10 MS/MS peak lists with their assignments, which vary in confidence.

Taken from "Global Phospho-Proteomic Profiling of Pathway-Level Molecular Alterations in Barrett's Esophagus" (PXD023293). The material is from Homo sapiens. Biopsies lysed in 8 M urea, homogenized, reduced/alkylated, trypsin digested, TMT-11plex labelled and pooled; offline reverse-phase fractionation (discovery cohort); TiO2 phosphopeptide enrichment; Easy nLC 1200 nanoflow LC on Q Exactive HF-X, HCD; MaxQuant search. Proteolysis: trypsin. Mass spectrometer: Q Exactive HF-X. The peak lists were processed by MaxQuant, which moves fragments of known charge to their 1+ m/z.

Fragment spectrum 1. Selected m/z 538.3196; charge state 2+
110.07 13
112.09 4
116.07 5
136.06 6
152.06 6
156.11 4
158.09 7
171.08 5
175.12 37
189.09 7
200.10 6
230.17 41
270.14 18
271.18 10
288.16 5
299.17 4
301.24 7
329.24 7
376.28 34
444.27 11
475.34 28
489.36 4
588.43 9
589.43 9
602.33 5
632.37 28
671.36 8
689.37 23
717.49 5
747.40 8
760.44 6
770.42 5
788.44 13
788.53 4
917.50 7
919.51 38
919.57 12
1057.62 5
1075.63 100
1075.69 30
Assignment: [TMT6plex]-VDGTSVLR
Assignment confidence: confident
Other possibilities: none close
Elemental formula: C43[13C]4H83N12[15N]O15
Bond coverage: 6 of 7
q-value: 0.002
Measured neutral mass: 1074.625 Da
Ions assigned:
110.07 13 = n/a
112.09 4 = imm R-NH3
116.07 5 = n/a
136.06 6 = n/a
152.06 6 = n/a
156.11 4 = n/a
158.09 7 = y1-NH3+
171.08 5 = n/a
175.12 37 = y1+
189.09 7 = n/a
200.10 6 = n/a
230.17 41 = cleaved tag
270.14 18 = int. TSV-H2O
271.18 10 = y2-NH3+
288.16 5 = int. TSV
299.17 4 = n/a
301.24 7 = a1+
329.24 7 = b1+
376.28 34 = n/a
444.27 11 = b2+
475.34 28 = n/a
489.36 4 = n/a
588.43 9 = n/a
589.43 9 = n/a
602.33 5 = b4+
632.37 28 = y6+
671.36 8 = b5-H2O+
689.37 23 = b5+
717.49 5 = n/a
747.40 8 = y7+
760.44 6 = a6+
770.42 5 = b6-H2O+
788.44 13 = b6+
788.53 4 = n/a
917.50 7 = n/a
919.51 38 = n/a
919.57 12 = n/a
1057.62 5 = n/a
1075.63 100 = p+
1075.69 30 = n/a

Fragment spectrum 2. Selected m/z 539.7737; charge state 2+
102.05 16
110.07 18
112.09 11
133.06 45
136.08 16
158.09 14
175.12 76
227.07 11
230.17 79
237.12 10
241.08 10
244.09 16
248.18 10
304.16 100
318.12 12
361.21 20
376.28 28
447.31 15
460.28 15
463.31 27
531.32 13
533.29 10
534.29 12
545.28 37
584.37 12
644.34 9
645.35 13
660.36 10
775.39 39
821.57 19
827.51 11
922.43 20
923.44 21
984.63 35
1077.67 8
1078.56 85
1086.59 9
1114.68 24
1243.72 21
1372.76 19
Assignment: [TMT6plex]-MVAEDER
Assignment confidence: confident
Other possibilities: none close
Elemental formula: C41[13C]4H76N11[15N]O16S
Bond coverage: 6 of 6
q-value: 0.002
Measured neutral mass: 1077.533 Da
Ions assigned:
102.05 16 = imm E
110.07 18 = n/a
112.09 11 = imm R-NH3
133.06 45 = n/a
136.08 16 = n/a
158.09 14 = y1-NH3+
175.12 76 = y1+
227.07 11 = n/a
230.17 79 = cleaved tag
237.12 10 = n/a
241.08 10 = n/a
244.09 16 = n/a
248.18 10 = n/a
304.16 100 = y2+
318.12 12 = n/a
361.21 20 = b1+
376.28 28 = n/a
447.31 15 = n/a
460.28 15 = b2+
463.31 27 = n/a
531.32 13 = b3+
533.29 10 = n/a
534.29 12 = n/a
545.28 37 = n/a
584.37 12 = n/a
644.34 9 = n/a
645.35 13 = n/a
660.36 10 = b4+
775.39 39 = b5+
821.57 19 = n/a
827.51 11 = n/a
922.43 20 = n/a
923.44 21 = n/a
984.63 35 = n/a
1077.67 8 = n/a
1078.56 85 = n/a
1086.59 9 = n/a
1114.68 24 = n/a
1243.72 21 = n/a
1372.76 19 = n/a

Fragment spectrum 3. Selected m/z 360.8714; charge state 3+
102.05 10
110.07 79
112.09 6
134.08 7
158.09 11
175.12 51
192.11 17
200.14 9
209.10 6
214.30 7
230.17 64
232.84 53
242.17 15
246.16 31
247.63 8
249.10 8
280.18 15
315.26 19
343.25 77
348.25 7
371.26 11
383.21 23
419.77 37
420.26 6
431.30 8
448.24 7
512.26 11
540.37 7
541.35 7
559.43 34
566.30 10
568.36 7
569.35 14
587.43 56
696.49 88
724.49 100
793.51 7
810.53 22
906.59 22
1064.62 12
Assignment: [TMT6plex]-LPEEHAR
Assignment confidence: probable
Other possibilities: none close
Elemental formula: C44[13C]4H78N13[15N]O14
Bond coverage: 5 of 6
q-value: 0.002
Measured neutral mass: 1079.592 Da
Ions assigned:
102.05 10 = imm E
110.07 79 = imm H
112.09 6 = imm R-NH3
134.08 7 = n/a
158.09 11 = y1-NH3+
175.12 51 = y1+
192.11 17 = y3++
200.14 9 = n/a
209.10 6 = n/a
214.30 7 = n/a
230.17 64 = cleaved tag
232.84 53 = n/a
242.17 15 = n/a
246.16 31 = y2+
247.63 8 = y4-H2O++
249.10 8 = n/a
280.18 15 = n/a
315.26 19 = a1+
343.25 77 = b1+
348.25 7 = n/a
371.26 11 = n/a
383.21 23 = y3+
419.77 37 = n/a
420.26 6 = n/a
431.30 8 = n/a
448.24 7 = n/a
512.26 11 = y4+
540.37 7 = n/a
541.35 7 = a3+
559.43 34 = n/a
566.30 10 = n/a
568.36 7 = n/a
569.35 14 = b3+
587.43 56 = n/a
696.49 88 = n/a
724.49 100 = n/a
793.51 7 = n/a
810.53 22 = n/a
906.59 22 = n/a
1064.62 12 = n/a

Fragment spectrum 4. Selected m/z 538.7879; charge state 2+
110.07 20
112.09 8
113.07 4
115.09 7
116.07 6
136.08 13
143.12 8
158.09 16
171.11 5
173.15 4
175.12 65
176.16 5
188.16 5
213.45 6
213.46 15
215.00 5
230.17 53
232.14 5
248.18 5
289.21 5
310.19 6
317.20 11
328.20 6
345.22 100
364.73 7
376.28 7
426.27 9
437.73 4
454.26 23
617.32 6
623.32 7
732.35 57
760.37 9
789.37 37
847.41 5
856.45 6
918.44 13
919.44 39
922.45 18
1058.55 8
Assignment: [TMT6plex]-SHYDGIR
Assignment confidence: confident
Other possibilities: none close
Elemental formula: C44[13C]4H74N13[15N]O14
Bond coverage: 6 of 6
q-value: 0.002
Measured neutral mass: 1075.561 Da
Ions assigned:
110.07 20 = imm H
112.09 8 = imm R-NH3
113.07 4 = n/a
115.09 7 = n/a
116.07 6 = n/a
136.08 13 = imm Y
143.12 8 = int. GI-CO
158.09 16 = y1-NH3+
171.11 5 = int. GI
173.15 4 = n/a
175.12 65 = y1+
176.16 5 = n/a
188.16 5 = n/a
213.45 6 = n/a
213.46 15 = n/a
215.00 5 = n/a
230.17 53 = cleaved tag
232.14 5 = n/a
248.18 5 = n/a
289.21 5 = a1+
310.19 6 = n/a
317.20 11 = b1+
328.20 6 = y3-NH3+
345.22 100 = y3+
364.73 7 = n/a
376.28 7 = n/a
426.27 9 = a2+
437.73 4 = n/a
454.26 23 = b2+
617.32 6 = b3+
623.32 7 = y5+
732.35 57 = b4+
760.37 9 = y6+
789.37 37 = b5+
847.41 5 = n/a
856.45 6 = n/a
918.44 13 = n/a
919.44 39 = n/a
922.45 18 = n/a
1058.55 8 = n/a

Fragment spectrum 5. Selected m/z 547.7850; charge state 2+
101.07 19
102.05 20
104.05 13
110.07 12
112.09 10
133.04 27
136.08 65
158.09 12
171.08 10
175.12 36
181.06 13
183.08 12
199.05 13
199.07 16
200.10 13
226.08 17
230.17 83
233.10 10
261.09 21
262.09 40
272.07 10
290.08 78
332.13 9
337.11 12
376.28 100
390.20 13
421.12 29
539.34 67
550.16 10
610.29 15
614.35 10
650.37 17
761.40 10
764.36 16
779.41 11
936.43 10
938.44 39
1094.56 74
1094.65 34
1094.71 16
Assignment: [TMT6plex]-C[Carbamidomethyl]YGPGVGR
Assignment confidence: confident
Other possibilities: none close
Elemental formula: C44[13C]4H76N13[15N]O13S
Bond coverage: 4 of 7
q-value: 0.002
Measured neutral mass: 1093.555 Da
Ions assigned:
101.07 19 = n/a
102.05 20 = n/a
104.05 13 = n/a
110.07 12 = n/a
112.09 10 = imm R-NH3
133.04 27 = imm C(cam)
136.08 65 = imm Y
158.09 12 = y1-NH3+
171.08 10 = n/a
175.12 36 = y1+
181.06 13 = n/a
183.08 12 = n/a
199.05 13 = n/a
199.07 16 = n/a
200.10 13 = n/a
226.08 17 = n/a
230.17 83 = cleaved tag
233.10 10 = n/a
261.09 21 = n/a
262.09 40 = n/a
272.07 10 = n/a
290.08 78 = n/a
332.13 9 = n/a
337.11 12 = n/a
376.28 100 = n/a
390.20 13 = b1+
421.12 29 = n/a
539.34 67 = n/a
550.16 10 = n/a
610.29 15 = b3+
614.35 10 = n/a
650.37 17 = n/a
761.40 10 = n/a
764.36 16 = b5+
779.41 11 = n/a
936.43 10 = n/a
938.44 39 = n/a
1094.56 74 = p+
1094.65 34 = n/a
1094.71 16 = n/a

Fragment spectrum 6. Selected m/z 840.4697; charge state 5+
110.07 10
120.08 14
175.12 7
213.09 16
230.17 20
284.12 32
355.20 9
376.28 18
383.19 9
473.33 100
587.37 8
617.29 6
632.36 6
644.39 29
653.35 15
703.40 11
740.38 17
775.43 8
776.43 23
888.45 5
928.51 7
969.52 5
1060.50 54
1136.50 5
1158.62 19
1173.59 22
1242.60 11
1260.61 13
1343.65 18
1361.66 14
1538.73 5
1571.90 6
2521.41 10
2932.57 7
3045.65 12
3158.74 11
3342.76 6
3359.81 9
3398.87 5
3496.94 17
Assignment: [TMT6plex]-IASMAPGALLLEAQK[TMT6plex]EYEK[TMT6plex]ESQK[TMT6plex]ADEYLR
Assignment confidence: possible
Other possibilities: none close
Measured neutral mass: 4197.312 Da
Ions assigned:
110.07 10 = n/a
120.08 14 = n/a
175.12 7 = y1+
213.09 16 = n/a
230.17 20 = cleaved tag
284.12 32 = n/a
355.20 9 = n/a
376.28 18 = n/a
383.19 9 = n/a
473.33 100 = a3+
587.37 8 = n/a
617.29 6 = n/a
632.36 6 = b4+
644.39 29 = int. SQK[TMT6plex]A
653.35 15 = n/a
703.40 11 = b5+
740.38 17 = n/a
775.43 8 = n/a
776.43 23 = n/a
888.45 5 = n/a
928.51 7 = b8+
969.52 5 = n/a
1060.50 54 = n/a
1136.50 5 = n/a
1158.62 19 = n/a
1173.59 22 = n/a
1242.60 11 = n/a
1260.61 13 = n/a
1343.65 18 = n/a
1361.66 14 = n/a
1538.73 5 = n/a
1571.90 6 = n/a
2521.41 10 = n/a
2932.57 7 = n/a
3045.65 12 = n/a
3158.74 11 = n/a
3342.76 6 = n/a
3359.81 9 = n/a
3398.87 5 = y23+
3496.94 17 = n/a

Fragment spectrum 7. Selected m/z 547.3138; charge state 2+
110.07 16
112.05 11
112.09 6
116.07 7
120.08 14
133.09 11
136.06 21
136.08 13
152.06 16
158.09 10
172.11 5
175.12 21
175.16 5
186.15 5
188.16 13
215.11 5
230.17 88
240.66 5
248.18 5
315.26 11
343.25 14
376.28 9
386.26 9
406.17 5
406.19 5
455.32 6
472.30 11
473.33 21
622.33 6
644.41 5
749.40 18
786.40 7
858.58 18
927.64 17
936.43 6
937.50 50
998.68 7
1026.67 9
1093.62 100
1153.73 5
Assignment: [TMT6plex]-LEYGGLGR
Assignment confidence: possible
Other possibilities: none close
Measured neutral mass: 1092.613 Da
Ions assigned:
110.07 16 = n/a
112.05 11 = n/a
112.09 6 = imm R-NH3
116.07 7 = n/a
120.08 14 = n/a
133.09 11 = n/a
136.06 21 = n/a
136.08 13 = imm Y
152.06 16 = n/a
158.09 10 = y1-NH3+
172.11 5 = n/a
175.12 21 = y1+
175.16 5 = n/a
186.15 5 = n/a
188.16 13 = n/a
215.11 5 = y2-NH3+
230.17 88 = cleaved tag
240.66 5 = n/a
248.18 5 = n/a
315.26 11 = a1+
343.25 14 = b1+
376.28 9 = n/a
386.26 9 = n/a
406.17 5 = n/a
406.19 5 = n/a
455.32 6 = n/a
472.30 11 = b2+
473.33 21 = n/a
622.33 6 = y6+
644.41 5 = n/a
749.40 18 = b5+
786.40 7 = n/a
858.58 18 = n/a
927.64 17 = n/a
936.43 6 = n/a
937.50 50 = n/a
998.68 7 = n/a
1026.67 9 = n/a
1093.62 100 = p+
1153.73 5 = n/a

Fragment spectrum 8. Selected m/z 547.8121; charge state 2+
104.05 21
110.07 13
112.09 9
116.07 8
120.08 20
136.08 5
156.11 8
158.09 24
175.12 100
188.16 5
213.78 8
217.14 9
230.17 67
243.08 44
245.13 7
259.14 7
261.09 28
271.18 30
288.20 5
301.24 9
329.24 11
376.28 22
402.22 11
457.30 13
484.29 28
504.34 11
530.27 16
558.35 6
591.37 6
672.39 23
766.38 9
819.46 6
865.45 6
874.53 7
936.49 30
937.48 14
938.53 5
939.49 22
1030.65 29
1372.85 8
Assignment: [TMT6plex]-VQTNFTR
Assignment confidence: probable
Other possibilities: none close
Elemental formula: C45[13C]4H80N13[15N]O14
Bond coverage: 6 of 6
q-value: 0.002
Measured neutral mass: 1093.610 Da
Ions assigned:
104.05 21 = n/a
110.07 13 = n/a
112.09 9 = imm R-NH3
116.07 8 = n/a
120.08 20 = imm F
136.08 5 = n/a
156.11 8 = n/a
158.09 24 = y1-NH3+
175.12 100 = y1+
188.16 5 = n/a
213.78 8 = n/a
217.14 9 = n/a
230.17 67 = cleaved tag
243.08 44 = n/a
245.13 7 = n/a
259.14 7 = y2-NH3+
261.09 28 = n/a
271.18 30 = n/a
288.20 5 = n/a
301.24 9 = a1+
329.24 11 = b1+
376.28 22 = n/a
402.22 11 = n/a
457.30 13 = b2+
484.29 28 = n/a
504.34 11 = n/a
530.27 16 = n/a
558.35 6 = b3+
591.37 6 = n/a
672.39 23 = b4+
766.38 9 = y6+
819.46 6 = b5+
865.45 6 = n/a
874.53 7 = n/a
936.49 30 = n/a
937.48 14 = n/a
938.53 5 = n/a
939.49 22 = n/a
1030.65 29 = n/a
1372.85 8 = n/a

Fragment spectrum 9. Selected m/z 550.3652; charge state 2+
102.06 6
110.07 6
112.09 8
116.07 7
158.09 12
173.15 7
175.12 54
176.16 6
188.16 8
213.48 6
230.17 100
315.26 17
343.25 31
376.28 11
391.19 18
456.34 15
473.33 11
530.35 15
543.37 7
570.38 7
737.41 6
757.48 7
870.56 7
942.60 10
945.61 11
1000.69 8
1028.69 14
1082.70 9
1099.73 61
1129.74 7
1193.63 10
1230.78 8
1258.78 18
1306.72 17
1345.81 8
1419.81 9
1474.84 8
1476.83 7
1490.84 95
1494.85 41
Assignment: no reliable match
Measured neutral mass: 1098.716 Da

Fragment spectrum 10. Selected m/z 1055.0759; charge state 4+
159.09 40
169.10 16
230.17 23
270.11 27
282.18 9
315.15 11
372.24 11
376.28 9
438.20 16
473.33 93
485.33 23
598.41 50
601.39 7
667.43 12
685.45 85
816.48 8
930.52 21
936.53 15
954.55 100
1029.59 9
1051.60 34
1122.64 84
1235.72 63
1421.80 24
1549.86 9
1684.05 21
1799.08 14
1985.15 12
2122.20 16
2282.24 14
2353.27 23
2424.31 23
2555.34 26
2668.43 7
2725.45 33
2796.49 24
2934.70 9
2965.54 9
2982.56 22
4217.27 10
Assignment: [TMT6plex]-AALLSPGDPAIWAGLMAAC[Carbamidomethyl]HADDK[TMT6plex]LALVNNTQPK[TMT6plex]
Assignment confidence: confident
Other possibilities: none close
Elemental formula: C179[13C]12H309N46[15N]3O53S2
Bond coverage: 25 of 33
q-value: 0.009
Measured neutral mass: 4216.274 Da
Ions assigned:
159.09 40 = imm W
169.10 16 = int. PA
230.17 23 = cleaved tag
270.11 27 = int. PGD
282.18 9 = int. PAI
315.15 11 = int. WAG
372.24 11 = b2+
376.28 9 = y1+
438.20 16 = int. PGDPA
473.33 93 = y2+
485.33 23 = b3+
598.41 50 = b4+
601.39 7 = y3+
667.43 12 = b5-H2O+
685.45 85 = b5+
816.48 8 = y5+
930.52 21 = y6+
936.53 15 = b8-H2O+
954.55 100 = b8+
1029.59 9 = y7+
1051.60 34 = b9+
1122.64 84 = b10+
1235.72 63 = b11+
1421.80 24 = b12+
1549.86 9 = b14+
1684.05 21 = y11+
1799.08 14 = y12+
1985.15 12 = y14+
2122.20 16 = y15+
2282.24 14 = y16+
2353.27 23 = y17+
2424.31 23 = y18+
2555.34 26 = y19+
2668.43 7 = y20+
2725.45 33 = y21+
2796.49 24 = y22+
2934.70 9 = n/a
2965.54 9 = y23-NH3+
2982.56 22 = y23+
4217.27 10 = p+